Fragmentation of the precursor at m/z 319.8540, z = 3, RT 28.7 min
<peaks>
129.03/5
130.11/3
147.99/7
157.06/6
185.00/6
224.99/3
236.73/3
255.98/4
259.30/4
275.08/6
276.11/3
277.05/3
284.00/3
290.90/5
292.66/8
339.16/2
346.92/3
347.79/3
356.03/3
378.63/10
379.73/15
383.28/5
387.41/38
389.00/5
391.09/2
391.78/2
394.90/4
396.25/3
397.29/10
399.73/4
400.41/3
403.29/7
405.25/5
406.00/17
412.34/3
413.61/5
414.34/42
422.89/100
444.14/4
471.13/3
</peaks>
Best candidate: LANKRVQE 98%
PTMs: none
Formula: C40H72N14O13
Mass error: -0.2 ppm
Cleavages seen: 3 of 7
Observed mass: 956.540 Da
Ion assignments: y1 (147.99), y6-H2O++ or y6-NH3++ (378.63), y6++ (387.41), b7++ (406.00), y7++ (422.89)

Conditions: Organism(s): Schizosaccharomyces pombe OY26. The sample: strain: oy26; material: whole cell lysate; extract: in-gel digest with GluC. Digest: Glu-C. Acquisition: CID on LTQ Orbitrap Elite. MS2 resolution: low (0.5 m/z tolerance).